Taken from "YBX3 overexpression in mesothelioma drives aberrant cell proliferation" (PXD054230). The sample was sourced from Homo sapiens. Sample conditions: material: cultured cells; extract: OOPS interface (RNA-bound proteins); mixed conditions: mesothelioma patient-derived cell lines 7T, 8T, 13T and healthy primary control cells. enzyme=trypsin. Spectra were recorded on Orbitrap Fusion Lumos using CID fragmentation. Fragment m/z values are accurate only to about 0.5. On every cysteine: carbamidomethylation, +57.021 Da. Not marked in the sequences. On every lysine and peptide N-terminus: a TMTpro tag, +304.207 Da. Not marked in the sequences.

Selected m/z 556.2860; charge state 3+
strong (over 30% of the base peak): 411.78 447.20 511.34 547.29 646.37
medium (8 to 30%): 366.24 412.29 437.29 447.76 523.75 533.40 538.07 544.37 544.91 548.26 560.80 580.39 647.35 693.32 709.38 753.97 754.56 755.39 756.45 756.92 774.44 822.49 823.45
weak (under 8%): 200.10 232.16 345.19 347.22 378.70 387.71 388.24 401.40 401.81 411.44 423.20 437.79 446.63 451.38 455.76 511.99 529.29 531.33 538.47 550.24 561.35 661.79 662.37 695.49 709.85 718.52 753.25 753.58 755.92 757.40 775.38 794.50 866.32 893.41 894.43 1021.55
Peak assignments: 232.16 [y(2)], 345.19 [y(3)], 387.71 [y(7)++], 411.78 [b(4)++], 423.20 [y(8)++], 447.20 [b(5)++], 511.34 [b(6)++], 529.29 [y(5)-H2O], 533.40 [b(2)], 547.29 [y(5)], 548.26 [y(5) 13C], 560.80 [b(7)++], 646.37 [y(6)], 647.35 [y(6) 13C], 661.79 [b(9)++], 693.32 [b(3)], 709.38 [b(10)-H2O++], 718.52 [b(10)++], 774.44 [y(7)], 775.38 [y(7) 13C], 822.49 [b(4)], 823.45 [b(4) 13C], 893.41 [b(5)], 894.43 [b(5) 13C], 1021.55 [b(6)]
Leading candidate: DICEAQVN(+0.98)SLGR
ID confidence: fairly high, 95%
Other candidates: nothing close
Modifications: deamidation on N8 | Calculated mass: 1665.8317 Da | Share of listed intensity explained: 58% | Cleavages seen: 8 of 11 | Source protein: Complement C3 (C3, Q2UVX4) | Protein's organism: Bos taurus | Neutral mass: 1665.836 Da | Order not shown by the fragments: D1-I2, N8-S9, G11-R12